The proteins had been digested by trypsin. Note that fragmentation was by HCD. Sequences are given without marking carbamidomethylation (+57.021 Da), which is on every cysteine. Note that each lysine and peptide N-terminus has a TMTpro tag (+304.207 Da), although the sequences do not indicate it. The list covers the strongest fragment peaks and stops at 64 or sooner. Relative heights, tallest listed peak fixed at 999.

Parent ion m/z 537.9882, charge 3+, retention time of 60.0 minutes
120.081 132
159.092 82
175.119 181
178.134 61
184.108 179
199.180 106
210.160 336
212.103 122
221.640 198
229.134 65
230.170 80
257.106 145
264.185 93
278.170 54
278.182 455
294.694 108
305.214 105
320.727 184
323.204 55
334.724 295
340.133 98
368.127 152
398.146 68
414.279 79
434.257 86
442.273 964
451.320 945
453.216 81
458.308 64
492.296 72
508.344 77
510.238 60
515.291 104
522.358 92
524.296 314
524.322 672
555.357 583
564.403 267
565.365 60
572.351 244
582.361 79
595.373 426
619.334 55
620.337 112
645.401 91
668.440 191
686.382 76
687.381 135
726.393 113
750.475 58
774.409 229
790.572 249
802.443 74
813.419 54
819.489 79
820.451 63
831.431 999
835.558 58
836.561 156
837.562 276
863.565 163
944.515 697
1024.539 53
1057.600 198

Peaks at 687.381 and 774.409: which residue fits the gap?
It works out to 87.028, which fits serine (S) (residue mass 87.032).

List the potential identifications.
HLLLGSDNGIIR
Estimated probability: 99%

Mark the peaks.
y1+ 175.119; b1++ 221.640; b2++ 278.182; whole tag 305.214; b3++ 334.724; a1+ 414.279; b1+ 442.273; y4+ 458.308; b2+ 555.357; y5+ 572.351; b3+ 668.440; y6+ 687.381; y7+ 774.409; y8-H2O+ 813.419; y8+ 831.431; y9+ 944.515; y10+ 1057.600

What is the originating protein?
WD repeat-containing protein 81 (Wdr81, Q5ND34), residues 1920 to 1931.

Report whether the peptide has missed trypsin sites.
None present.

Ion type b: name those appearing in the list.
b1, b2 and b3.